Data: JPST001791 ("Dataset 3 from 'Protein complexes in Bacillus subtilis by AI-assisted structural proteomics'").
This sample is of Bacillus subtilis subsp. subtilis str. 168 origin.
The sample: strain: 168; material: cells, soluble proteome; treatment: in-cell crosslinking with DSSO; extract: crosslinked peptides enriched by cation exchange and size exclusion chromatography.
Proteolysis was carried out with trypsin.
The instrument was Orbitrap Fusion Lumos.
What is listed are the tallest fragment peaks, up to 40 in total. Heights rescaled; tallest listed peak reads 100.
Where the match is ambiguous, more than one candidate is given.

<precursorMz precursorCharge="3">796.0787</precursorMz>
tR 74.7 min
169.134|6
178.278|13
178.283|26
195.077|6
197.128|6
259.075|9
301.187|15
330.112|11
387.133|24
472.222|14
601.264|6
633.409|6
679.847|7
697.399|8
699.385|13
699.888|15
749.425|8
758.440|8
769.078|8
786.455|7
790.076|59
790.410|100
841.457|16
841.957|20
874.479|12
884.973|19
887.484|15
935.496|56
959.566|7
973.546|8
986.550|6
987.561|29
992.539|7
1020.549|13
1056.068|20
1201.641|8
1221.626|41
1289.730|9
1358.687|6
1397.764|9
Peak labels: 633.41 y5; 1221.63 y10; 1358.69 y11 +H; 679.85 y11++; 841.46 y14++ +PLL; 884.97 y15++ +S; 935.50 y16++ +T; 1020.55 y18++ +GI; 1056.07 y19++ +A; 259.08 b2-NH3; 330.11 b3-NH3; 387.13 b4-NH3; 601.26 b6-NH3; 790.08 precursor-H2O+++; 790.41 precursor-NH3+++; 841.96 y14++ iso1
Top candidate: QM[Oxidation]AGITSPLLHPNDFDFVVIR
Reliability: 90%
Calculated monoisotopic mass: 2385.2151 Da; Error: -0.3 ppm; Explained intensity: 61%; Backbone bonds with an ion: 8 of 20; Protein: Probable tartrate dehydrogenase/decarboxylase (ycsA, P42958); Residues: 112-132; Organism: Bacillus subtilis; Order not shown by the fragments: Q1-M2, G4-I5, P8-L10, P12-D16, F17-R21